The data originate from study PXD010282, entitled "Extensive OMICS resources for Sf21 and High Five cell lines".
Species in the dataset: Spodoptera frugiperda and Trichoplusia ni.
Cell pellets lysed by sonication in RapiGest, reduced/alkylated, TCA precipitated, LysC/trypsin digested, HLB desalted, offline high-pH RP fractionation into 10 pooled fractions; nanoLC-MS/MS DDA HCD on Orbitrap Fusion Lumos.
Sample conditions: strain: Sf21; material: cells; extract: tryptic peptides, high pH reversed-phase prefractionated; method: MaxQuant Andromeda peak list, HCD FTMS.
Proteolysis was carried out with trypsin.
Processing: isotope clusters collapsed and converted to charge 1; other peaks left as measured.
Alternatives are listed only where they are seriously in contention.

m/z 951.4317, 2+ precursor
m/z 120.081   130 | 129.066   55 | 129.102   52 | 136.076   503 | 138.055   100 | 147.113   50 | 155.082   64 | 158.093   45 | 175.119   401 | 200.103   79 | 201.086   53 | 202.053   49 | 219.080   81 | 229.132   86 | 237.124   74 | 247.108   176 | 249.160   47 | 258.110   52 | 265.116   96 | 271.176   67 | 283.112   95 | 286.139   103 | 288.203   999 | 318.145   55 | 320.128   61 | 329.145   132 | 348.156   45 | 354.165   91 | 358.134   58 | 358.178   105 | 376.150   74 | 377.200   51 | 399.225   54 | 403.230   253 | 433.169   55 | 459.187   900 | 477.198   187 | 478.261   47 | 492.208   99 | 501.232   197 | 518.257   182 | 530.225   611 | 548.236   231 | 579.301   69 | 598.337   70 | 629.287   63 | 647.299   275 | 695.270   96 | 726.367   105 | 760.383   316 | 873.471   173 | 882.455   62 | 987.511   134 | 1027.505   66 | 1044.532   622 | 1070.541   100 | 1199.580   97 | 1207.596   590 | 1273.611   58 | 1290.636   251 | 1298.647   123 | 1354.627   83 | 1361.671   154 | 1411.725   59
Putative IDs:
* (-17.03)-QTYTAM(+15.99)YGNLLEDDLR (secure)
PTMs: cyclisation to pyroglutamate on the N-terminus and oxidation on M6
Chemical formula: C82H124N20O30S
Theoretical neutral mass: 1900.8513 Da
Precursor mass error: -1.3 ppm
Cleavages seen: 13 of 15
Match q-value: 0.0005
Ions assigned:
- immonium Y, 136.076
- y_1-NH3, 158.093
- y_1, 175.119
- internal-AM(+15.99), 219.080
- internal-TY-CO, 237.124
- internal-TY-H2O, 247.108
- internal-TY, 265.116
- y_2-NH3, 271.176
- y_2, 288.203
- internal-TAM(+15.99), 320.128
- a_3, 348.156
- b_3, 376.150
- y_3, 403.230
- b_4-H2O, 459.187
- b_4, 477.198
- y_4-NH3, 501.232
- y_4, 518.257
- b_5-H2O, 530.225
- b_5, 548.236
- y_5-H2O, 629.287
- y_5, 647.299
- b_6, 695.270
- y_6, 760.383
- y_7, 873.471
- y_8, 987.511
- y_9-NH3, 1027.505
- y_9, 1044.532
- y_10, 1207.596
- y_11-CH4SO, 1290.636
- y_11, 1354.627
- y_12-CH4SO, 1361.671